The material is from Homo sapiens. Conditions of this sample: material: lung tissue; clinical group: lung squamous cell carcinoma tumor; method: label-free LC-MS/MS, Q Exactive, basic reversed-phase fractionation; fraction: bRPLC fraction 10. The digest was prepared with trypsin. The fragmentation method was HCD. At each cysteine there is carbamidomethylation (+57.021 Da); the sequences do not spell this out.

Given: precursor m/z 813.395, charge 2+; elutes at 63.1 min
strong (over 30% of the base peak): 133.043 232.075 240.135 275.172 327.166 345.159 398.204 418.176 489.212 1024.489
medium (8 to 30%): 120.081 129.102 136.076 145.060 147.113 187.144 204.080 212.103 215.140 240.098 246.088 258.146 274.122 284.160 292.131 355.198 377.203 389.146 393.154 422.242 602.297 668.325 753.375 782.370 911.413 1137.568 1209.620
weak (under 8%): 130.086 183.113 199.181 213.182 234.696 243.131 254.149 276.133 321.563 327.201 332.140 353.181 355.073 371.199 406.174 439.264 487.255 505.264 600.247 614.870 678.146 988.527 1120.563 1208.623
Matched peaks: y1 +K = 147.11; y3 +TE = 377.20; y4 +Q = 505.26; y5 +Y = 668.33; y6 +N = 782.37; y7 +E = 911.41; y8 +L = 1024.49; y9 +I = 1137.57; y10 +A = 1208.62; b1 +(carb)-T = 145.06; b2 +I = 258.15; b3 +C = 418.18; b4 +A = 489.21; b5 +I = 602.30; y1-H2O = 129.10; y1-NH3 = 130.09; y4-H2O = 487.26; y9-NH3 = 1120.56; b2-H2O = 240.14; internal-ICA = 345.16; internal-NYQ = 406.17; imm(C(cam)) = 133.04; imm(Y) = 136.08; y10+i = 1209.62
Match: (carb)-TICAILENYQTEK
P(correct): 99%
Alternatives: n/a
Formula: C69H112N18O25S | Protein match: Serine--tRNA ligase, cytoplasmic (SARS1, P49591) | Residues: 436-448 | Species: Homo sapiens | Precursor neutral mass: 1624.775 Da | Residues whose order the peaks leave open: T11-E12